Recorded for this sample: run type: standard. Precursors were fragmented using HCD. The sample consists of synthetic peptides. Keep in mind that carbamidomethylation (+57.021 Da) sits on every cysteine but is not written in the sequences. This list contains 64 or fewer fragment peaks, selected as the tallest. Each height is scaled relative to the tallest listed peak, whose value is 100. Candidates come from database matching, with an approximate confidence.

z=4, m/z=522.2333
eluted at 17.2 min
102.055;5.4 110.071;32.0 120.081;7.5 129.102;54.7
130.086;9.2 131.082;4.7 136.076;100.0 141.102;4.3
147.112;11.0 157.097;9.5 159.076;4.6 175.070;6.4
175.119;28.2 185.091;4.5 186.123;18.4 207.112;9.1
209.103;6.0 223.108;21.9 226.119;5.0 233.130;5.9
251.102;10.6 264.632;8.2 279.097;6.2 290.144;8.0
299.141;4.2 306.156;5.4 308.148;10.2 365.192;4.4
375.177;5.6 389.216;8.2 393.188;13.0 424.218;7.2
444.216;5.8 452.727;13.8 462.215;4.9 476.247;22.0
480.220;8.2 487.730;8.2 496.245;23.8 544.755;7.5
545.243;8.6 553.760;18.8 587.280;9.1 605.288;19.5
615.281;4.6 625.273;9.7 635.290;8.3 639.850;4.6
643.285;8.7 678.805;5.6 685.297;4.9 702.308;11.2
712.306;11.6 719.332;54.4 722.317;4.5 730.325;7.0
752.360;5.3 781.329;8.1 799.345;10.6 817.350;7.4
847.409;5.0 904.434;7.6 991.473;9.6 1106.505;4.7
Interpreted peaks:
136.076 → Imm-Y
719.332 → y6
110.071 → Imm-H
175.119 → y1
496.245 → y9++
476.247 → y4
223.108 → internal SY-CO
605.288 → y5
553.760 → y10++
186.123 → internal GK
452.727 → y8++
393.188 → b4
712.306 → b7-H2O
702.308 → y6-NH3
251.102 → internal SY
799.345 → b8-H2O
625.273 → b6-H2O
991.473 → y9
157.097 → a2
587.280 → y5-H2O
643.285 → b6
545.243 → y10-NH3++
635.290 → y11++
389.216 → y3
487.730 → y9-NH3++
480.220 → b5
290.144 → y2
904.434 → y8
544.755 → y10-H2O++
817.350 → b8
424.218 → y7++
730.325 → b7
175.070 → internal SS
279.097 → internal YD
209.103 → internal AH
444.216 → y8-NH3++
678.805 → y12++
375.177 → b4-H2O
102.055 → Imm-E
306.156 → internal PAH
462.215 → b5-H2O
1106.505 → y10
185.091 → b2
722.317 → y13++
365.192 → a4
Hits:
  SPAHSYSSYDSGKNESVDR (confidence 0.99)
PTMs: none; Theoretical neutral mass: 2084.9035 Da; Explained intensity: 78%; Residues whose order the peaks leave open: S1-P2, A3-H4